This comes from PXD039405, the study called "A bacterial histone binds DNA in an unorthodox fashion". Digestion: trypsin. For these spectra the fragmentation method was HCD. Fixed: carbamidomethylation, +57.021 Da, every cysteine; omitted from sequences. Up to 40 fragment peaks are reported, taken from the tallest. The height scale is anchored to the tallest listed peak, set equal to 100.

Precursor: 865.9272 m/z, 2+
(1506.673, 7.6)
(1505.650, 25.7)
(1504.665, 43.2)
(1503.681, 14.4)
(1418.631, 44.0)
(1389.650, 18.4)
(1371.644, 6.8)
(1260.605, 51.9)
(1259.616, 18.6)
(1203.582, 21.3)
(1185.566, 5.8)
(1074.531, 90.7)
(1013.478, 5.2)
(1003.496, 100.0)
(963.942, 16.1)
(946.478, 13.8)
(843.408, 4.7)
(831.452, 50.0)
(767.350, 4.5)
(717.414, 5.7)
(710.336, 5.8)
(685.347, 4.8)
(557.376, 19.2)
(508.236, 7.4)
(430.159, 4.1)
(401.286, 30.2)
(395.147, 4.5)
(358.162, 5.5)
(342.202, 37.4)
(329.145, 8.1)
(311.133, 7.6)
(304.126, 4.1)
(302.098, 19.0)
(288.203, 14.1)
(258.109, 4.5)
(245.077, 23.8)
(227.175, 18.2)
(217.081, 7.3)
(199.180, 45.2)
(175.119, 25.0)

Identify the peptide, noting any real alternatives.
LLDEGQ(deam)AGDNCGVLLR [0.90]

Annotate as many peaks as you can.
175.119 -> y1, 199.180 -> a2, 217.081 -> internal DE-CO, 227.175 -> b2, 245.077 -> internal DE, 258.109 -> internal GQ(deam)A, 288.203 -> y2, 302.098 -> internal DEG, 342.202 -> b3, 358.162 -> internal LDE, 401.286 -> y3, 557.376 -> y5, 710.336 -> b7-H2O, 717.414 -> y6, 767.350 -> b8-H2O, 831.452 -> y7, 946.478 -> y8, 1003.496 -> y9, 1074.531 -> y10, 1185.566 -> y11-H2O, 1203.582 -> y11, 1260.605 -> y12, 1371.644 -> y13-H2O, 1389.650 -> y13, 1504.665 -> y14

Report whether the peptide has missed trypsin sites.
It has none.

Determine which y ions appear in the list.
y1, y2, y3, y5, y6, y7, y8, y9, y10, y11, y12, y13 and y14.